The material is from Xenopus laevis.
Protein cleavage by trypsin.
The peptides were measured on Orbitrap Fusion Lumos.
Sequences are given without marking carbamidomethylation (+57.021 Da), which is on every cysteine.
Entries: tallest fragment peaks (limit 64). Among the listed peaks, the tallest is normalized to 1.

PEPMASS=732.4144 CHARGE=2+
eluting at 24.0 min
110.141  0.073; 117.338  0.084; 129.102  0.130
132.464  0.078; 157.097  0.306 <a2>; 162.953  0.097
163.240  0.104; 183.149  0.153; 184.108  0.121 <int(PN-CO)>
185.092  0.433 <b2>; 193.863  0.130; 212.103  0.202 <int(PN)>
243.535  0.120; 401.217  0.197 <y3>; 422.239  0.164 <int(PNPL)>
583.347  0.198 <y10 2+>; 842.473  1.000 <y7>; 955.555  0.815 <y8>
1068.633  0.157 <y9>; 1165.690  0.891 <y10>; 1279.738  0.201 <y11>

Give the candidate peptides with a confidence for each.
SPNPLLSIQLPER
Match confidence: 0.99